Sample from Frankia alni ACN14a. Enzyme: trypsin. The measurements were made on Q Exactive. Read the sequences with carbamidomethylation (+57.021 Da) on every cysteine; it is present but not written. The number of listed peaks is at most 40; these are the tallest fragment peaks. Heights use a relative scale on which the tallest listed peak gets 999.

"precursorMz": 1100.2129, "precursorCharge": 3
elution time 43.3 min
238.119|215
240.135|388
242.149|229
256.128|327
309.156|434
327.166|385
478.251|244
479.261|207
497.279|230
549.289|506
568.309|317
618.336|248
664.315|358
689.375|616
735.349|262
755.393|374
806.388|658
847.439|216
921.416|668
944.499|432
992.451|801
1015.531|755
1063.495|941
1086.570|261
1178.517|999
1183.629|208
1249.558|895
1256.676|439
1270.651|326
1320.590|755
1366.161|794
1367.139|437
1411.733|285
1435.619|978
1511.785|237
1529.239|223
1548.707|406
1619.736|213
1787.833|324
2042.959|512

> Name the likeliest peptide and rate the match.
VAAPASAPAAGIHAAPGTPAAIDAADAADAADATTEK
Est. probability: 0.99

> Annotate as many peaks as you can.
y4 = 478.251; y5 = 549.289; y6 = 664.315; y7 = 735.349; y8 = 806.388; y9 = 921.416; y10 = 992.451; y11 = 1063.495; y12 = 1178.517; y13 = 1249.558; y14 = 1320.590; y15 = 1435.619; y16 = 1548.707; y17 = 1619.736; y19 = 1787.833; y22 = 2042.959; y30²⁺ = 1366.161; y34²⁺ = 1529.239; b3 = 242.149; b6 = 497.279; b7 = 568.309; b15 = 1256.676; b18 = 1511.785; b6-H2O = 479.261; internal-PAS-H2O = 238.119; internal-AAP = 240.135; internal-PAS = 256.128; internal-APAS = 327.166

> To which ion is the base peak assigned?
The peak at m/z 1178.517 is assigned to y12, which represents the last 12 residues (DAADAADATTEK), charge 1+.

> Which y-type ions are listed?
y4, y5, y6, y7, y8, y9, y10, y11, y12, y13, y14, y15, y16, y17, y19, y22, y30 and y34.

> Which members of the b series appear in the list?
b3, b6, b7, b15 and b18.